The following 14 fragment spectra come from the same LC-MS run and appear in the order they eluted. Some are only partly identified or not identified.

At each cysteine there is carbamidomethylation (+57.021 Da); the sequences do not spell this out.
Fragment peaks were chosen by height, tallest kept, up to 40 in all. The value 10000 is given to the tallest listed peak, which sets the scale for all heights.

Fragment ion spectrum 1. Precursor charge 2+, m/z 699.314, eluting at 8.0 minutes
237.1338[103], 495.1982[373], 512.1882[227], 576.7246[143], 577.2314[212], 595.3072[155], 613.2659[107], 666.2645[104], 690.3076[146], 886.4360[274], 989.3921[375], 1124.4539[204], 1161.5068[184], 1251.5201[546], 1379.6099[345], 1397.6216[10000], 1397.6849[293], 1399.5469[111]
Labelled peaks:
- prec-H2O++, 690.3076
- b8, 989.3921
- b10, 1251.5201
- prec, 1397.6216
Best candidate: [Gln->pyro-Glu]-QWADWGFDYVK - weak

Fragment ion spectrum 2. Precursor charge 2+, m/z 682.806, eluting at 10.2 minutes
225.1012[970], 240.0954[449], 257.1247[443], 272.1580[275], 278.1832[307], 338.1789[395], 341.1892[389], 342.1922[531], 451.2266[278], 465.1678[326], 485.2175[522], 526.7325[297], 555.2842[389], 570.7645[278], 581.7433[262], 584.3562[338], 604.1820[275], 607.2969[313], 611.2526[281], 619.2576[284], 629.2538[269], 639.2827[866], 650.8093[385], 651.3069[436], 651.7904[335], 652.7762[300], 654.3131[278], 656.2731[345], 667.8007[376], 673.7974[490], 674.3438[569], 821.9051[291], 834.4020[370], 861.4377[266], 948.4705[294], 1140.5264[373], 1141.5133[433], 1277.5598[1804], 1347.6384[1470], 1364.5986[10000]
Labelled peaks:
- b2, 225.1012
- b3, 338.1789
- y3, 341.1892
- b4, 485.2175
- y9++, 570.7645
- y10++, 639.2827
- prec-H2O++, 673.7974
- y9, 1140.5264
- y10, 1277.5598
- prec, 1364.5986
Best candidate: SHLM[Oxidation]NYFDHGK - very strong

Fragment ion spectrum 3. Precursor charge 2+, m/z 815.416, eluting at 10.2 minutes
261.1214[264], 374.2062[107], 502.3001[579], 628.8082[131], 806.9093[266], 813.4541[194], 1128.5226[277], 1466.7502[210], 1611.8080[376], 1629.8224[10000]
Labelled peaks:
- b2, 261.1214
- b3, 374.2062
- b4, 502.3001
- y11++, 628.8082
- prec-NH3++, 806.9093
- b7, 813.4541
- y10, 1128.5226
- y13, 1466.7502
- prec, 1629.8224
Best candidate: YPIKPVDHPYDASK - strong

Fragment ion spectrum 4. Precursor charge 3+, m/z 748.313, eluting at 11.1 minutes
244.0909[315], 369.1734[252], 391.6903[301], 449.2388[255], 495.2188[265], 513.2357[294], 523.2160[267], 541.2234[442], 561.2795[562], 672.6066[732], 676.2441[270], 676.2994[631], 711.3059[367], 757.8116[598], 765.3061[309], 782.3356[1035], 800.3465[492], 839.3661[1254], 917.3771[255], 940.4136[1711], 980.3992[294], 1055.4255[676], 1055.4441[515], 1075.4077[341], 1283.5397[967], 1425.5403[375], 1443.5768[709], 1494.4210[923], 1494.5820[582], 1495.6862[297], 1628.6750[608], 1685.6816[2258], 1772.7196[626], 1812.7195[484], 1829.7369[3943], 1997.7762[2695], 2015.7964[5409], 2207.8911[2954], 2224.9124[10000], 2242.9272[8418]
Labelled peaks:
- internal GEG, 244.0909
- b6-NH3, 541.2234
- y4, 561.2795
- y18+++, 672.6066
- y5, 676.2994
- b8-H2O, 711.3059
- y12++, 757.8116
- b9-H2O, 782.3356
- b9, 800.3465
- y6, 839.3661
- y7, 940.4136
- y8, 1055.4441
- b11, 1075.4077
- y10, 1283.5397
- y11, 1443.5768
- y13, 1628.6750
- y14, 1685.6816
- y15, 1772.7196
- y16-NH3, 1812.7195
- y16, 1829.7369
- y18-H2O, 1997.7762
- y18, 2015.7964
- prec, 2242.9272
Best candidate: QVGEGSGNACDLDTYDNHYK - very strong

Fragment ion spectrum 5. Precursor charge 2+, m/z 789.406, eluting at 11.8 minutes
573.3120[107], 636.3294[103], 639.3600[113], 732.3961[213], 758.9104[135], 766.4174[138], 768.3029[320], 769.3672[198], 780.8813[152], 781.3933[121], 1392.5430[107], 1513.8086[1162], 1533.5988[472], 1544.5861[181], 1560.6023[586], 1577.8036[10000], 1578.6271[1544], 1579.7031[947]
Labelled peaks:
- b7, 766.4174
- prec-NH3++, 780.8813
- prec, 1577.8036
Best candidate: DARPQVVM[Oxidation]NQLYK - weak

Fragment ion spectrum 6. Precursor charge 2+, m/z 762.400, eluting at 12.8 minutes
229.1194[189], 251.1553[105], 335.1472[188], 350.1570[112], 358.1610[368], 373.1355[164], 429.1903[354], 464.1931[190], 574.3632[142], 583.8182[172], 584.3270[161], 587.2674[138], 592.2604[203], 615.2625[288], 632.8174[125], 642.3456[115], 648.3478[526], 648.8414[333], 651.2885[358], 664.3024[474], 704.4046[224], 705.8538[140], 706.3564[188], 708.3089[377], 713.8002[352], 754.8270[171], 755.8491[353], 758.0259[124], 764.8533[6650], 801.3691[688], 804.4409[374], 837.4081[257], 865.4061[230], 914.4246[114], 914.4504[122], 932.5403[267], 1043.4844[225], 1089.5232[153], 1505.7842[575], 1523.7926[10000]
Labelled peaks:
- b2, 229.1194
- b3, 358.1610
- b4, 429.1903
- y5, 574.3632
- y10++, 583.8182
- b5, 592.2604
- b11++, 632.8174
- y11++, 648.3478
- y12++, 705.8538
- y12++ isotope, 706.3564
- y7, 804.4409
- y8, 932.5403
- prec, 1523.7926
Best candidate: LDEAYKTENSLIK - strong

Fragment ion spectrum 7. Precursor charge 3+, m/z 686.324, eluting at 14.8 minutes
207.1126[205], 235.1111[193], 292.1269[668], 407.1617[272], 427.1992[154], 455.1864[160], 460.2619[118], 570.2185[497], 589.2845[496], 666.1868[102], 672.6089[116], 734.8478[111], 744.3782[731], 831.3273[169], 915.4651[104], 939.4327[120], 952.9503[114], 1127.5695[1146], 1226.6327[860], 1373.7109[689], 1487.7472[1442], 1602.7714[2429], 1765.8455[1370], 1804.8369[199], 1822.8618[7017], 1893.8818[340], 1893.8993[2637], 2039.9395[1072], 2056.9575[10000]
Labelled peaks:
- a2, 207.1126
- b2, 235.1111
- b3, 292.1269
- a4, 427.1992
- b4, 455.1864
- b5, 570.2185
- y5, 589.2845
- b13++, 734.8478
- y13++, 744.3782
- b7, 831.3273
- y10, 1127.5695
- y11, 1226.6327
- y12, 1373.7109
- y13, 1487.7472
- y14, 1602.7714
- y15, 1765.8455
- y16-H2O, 1804.8369
- y16, 1822.8618
- y17, 1893.8993
- prec, 2056.9575
Best candidate: YAGYDNFVGRPLDGYHGR - very strong

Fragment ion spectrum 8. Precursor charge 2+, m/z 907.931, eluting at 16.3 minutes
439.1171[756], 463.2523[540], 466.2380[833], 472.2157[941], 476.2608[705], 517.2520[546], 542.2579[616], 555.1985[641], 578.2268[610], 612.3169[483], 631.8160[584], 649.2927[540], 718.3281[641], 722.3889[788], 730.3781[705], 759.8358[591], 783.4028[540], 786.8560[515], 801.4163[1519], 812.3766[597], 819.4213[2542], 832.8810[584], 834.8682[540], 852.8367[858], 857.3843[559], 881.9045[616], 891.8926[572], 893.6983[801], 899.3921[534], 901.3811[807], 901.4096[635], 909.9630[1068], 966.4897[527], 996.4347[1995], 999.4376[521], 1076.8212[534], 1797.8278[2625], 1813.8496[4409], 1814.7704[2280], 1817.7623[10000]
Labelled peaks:
- b7-H2O, 730.3781
- b8-H2O, 801.4163
- b8, 819.4213
- y9, 899.3921
- y10, 996.4347
Best candidate: GVETFTLAPAGTSSSM[Oxidation]SR - weak

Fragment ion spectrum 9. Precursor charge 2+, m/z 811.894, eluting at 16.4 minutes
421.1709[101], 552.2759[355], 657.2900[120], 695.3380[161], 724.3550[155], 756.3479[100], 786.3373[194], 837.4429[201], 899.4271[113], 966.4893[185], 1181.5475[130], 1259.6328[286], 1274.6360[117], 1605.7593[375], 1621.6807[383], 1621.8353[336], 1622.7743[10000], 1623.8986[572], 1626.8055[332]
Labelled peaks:
- b4, 421.1709
- y9++, 552.2759
- b6, 657.2900
- y6, 724.3550
- b7, 786.3373
- y7, 837.4429
- b8, 899.4271
- y8, 966.4893
- y11, 1259.6328
- prec, 1622.7743
Best candidate: SFEGVHELSGLEYR - strong

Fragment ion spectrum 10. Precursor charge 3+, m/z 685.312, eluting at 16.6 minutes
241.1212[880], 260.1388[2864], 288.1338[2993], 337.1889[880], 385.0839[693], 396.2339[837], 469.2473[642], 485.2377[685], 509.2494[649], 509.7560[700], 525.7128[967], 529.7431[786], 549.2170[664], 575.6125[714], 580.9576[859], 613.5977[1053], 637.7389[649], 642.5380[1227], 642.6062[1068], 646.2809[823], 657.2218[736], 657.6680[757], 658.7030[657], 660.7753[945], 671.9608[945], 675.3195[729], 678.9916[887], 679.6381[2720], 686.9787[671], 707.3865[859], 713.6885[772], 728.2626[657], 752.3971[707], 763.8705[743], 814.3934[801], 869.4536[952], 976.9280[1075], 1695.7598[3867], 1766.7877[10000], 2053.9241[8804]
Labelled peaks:
- a2, 260.1388
- b2, 288.1338
- prec-NH3+++, 679.6381
- y7, 869.4536
- y17++, 976.9280
- y15, 1695.7598
- y16, 1766.7877
- prec, 2053.9241
Best candidate: TWADGTHEDTAYNALNFK - weak

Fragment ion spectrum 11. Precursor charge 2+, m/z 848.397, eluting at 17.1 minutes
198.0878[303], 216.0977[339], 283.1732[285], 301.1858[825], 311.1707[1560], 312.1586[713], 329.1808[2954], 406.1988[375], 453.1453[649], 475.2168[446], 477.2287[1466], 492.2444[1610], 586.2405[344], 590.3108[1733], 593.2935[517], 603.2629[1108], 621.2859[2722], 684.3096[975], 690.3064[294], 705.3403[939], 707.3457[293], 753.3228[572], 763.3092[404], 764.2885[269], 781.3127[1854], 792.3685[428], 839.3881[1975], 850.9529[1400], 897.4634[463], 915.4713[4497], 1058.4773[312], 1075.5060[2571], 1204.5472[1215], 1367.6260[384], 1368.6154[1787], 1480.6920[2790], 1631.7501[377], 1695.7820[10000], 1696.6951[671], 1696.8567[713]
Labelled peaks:
- b2-H2O, 198.0878
- b2, 216.0977
- a3, 301.1858
- b3-H2O, 311.1707
- b3, 329.1808
- internal IYE, 406.1988
- internal YEC, 453.1453
- b4-NH3, 475.2168
- y4, 477.2287
- b4, 492.2444
- y5, 590.3108
- a5, 593.2935
- b5, 621.2859
- y11++, 684.3096
- y6, 705.3403
- a6, 753.3228
- b6-H2O, 763.3092
- b6-NH3, 764.2885
- b6, 781.3127
- prec-H2O++, 839.3881
- y8-H2O, 897.4634
- y8, 915.4713
- y9-NH3, 1058.4773
- y9, 1075.5060
- y10, 1204.5472
- y12, 1480.6920
- prec, 1695.7820
Best candidate: NTIYECPLDLSQDK - very strong

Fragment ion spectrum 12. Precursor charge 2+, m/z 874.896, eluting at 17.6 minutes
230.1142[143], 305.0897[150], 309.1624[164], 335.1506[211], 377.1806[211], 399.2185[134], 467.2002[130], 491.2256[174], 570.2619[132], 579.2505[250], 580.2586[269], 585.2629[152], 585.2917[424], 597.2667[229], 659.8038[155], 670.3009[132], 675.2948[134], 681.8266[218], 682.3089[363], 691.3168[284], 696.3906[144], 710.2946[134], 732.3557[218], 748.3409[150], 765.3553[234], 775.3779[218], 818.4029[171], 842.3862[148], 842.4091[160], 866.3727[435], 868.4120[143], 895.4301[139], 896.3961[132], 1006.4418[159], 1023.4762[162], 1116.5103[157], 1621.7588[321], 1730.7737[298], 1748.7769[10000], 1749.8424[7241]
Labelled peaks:
- y2, 335.1506
- b5-H2O, 579.2505
- y4, 585.2917
- b5, 597.2667
- y10-H2O++, 682.3089
- y10++, 691.3168
- y5, 732.3557
- prec-NH3++, 866.3727
- y6, 895.4301
- y7-NH3, 1006.4418
- y7, 1023.4762
- prec, 1748.7769
Best candidate: GYFQTEQYFLHCR - strong

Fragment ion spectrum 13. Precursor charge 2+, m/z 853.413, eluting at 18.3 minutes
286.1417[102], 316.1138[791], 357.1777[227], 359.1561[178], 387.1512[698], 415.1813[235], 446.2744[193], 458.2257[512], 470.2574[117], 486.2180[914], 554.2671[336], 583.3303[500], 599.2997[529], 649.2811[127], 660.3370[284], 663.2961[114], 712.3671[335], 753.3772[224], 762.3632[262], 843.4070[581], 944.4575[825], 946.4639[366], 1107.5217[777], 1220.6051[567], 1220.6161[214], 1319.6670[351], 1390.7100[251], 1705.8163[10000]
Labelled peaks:
- b3, 316.1138
- a4, 359.1561
- b4, 387.1512
- internal EDAV, 415.1813
- y4, 446.2744
- a5, 458.2257
- b5, 486.2180
- y9++, 554.2671
- y5, 583.3303
- b6, 599.2997
- y11++, 660.3370
- y6, 712.3671
- y13++, 753.3772
- b7, 762.3632
- y7, 843.4070
- y8, 944.4575
- y9, 1107.5217
- y10, 1220.6051
- y11, 1319.6670
- y12, 1390.7100
- prec, 1705.8163
Best candidate: AEDAVLYTMEHGITR - very strong

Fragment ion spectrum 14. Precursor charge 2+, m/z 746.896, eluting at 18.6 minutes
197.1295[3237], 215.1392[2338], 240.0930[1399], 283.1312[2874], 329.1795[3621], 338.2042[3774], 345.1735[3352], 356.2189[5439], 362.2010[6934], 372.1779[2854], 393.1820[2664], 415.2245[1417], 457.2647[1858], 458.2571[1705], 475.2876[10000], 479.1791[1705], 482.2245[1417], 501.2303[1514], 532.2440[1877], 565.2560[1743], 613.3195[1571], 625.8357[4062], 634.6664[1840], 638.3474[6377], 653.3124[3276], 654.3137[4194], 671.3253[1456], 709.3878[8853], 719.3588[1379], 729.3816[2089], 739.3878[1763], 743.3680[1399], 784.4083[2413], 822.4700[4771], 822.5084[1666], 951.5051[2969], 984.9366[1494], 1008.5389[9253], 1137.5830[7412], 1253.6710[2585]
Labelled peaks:
- a2, 215.1392
- internal LQS, 329.1795
- b3-H2O, 338.2042
- y3-NH3, 345.1735
- b3, 356.2189
- y3, 362.2010
- y4-NH3, 458.2571
- y4, 475.2876
- y11++, 625.8357
- y5, 638.3474
- b6-H2O, 653.3124
- b6, 671.3253
- y6, 709.3878
- b7, 784.4083
- y7, 822.4700
- y8, 951.5051
- y9, 1008.5389
- y10, 1137.5830
Best candidate: EIIEGEIAYLQSK - very strong

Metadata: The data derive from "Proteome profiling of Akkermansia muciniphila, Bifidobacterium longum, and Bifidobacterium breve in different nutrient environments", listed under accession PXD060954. The sample was prepared from Akkermansia muciniphila ATCC BAA-835. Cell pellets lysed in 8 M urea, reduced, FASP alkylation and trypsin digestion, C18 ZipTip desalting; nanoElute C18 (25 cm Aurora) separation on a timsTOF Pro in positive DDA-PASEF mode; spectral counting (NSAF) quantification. Recorded for this sample: strain: ATCC BAA-835; treatment: monoculture; medium: BHI base medium; material: cell pellet; time: 24 h. The protein sample was treated with trypsin for digestion. What were the spectra measured on? timsTOF Pro.